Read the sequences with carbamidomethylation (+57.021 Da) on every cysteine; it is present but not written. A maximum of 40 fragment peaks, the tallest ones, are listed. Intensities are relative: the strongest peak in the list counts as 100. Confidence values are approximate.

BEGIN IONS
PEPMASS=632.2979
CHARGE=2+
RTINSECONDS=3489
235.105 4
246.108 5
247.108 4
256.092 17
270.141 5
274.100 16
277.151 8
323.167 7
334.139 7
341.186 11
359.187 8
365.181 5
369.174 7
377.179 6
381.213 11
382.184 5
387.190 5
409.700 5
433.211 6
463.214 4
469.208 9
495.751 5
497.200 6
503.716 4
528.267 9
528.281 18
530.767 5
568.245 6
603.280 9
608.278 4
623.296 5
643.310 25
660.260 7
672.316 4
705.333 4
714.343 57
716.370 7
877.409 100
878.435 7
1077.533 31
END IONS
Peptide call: ADSLYADFYAK - almost certain
Mods: none | Elemental formula: C59H82N12O19 | Theoretical neutral mass: 1262.5819 Da | Share of listed intensity explained: 69% | Bonds covered: 7 of 10 | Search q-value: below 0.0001 | Species: Flavobacterium johnsoniae | Observed mass: 1262.581 Da
Peak identities: 381.213 y3 +YAK; 528.281 y4 +F; 643.310 y5 +D; 714.343 y6 +A; 877.409 y7 +Y; 495.751 y8^2 +L; 1077.533 y9 +S; 274.100 b3 +ADS; 387.190 b4 +L; 256.092 b3-H2O; 369.174 b4-H2O; 603.280 b6-H2O; 246.108 a3; 623.296 parent-H2O^2; 334.139 int ADF; 497.200 int YADF

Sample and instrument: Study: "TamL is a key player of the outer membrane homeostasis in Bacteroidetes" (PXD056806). Material from Flavobacterium johnsoniae was analysed. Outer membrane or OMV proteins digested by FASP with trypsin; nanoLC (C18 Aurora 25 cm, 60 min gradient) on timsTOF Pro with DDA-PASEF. Experimental condition: medium: CYE medium. Proteins were digested with trypsin. What were the spectra measured on? timsTOF Pro.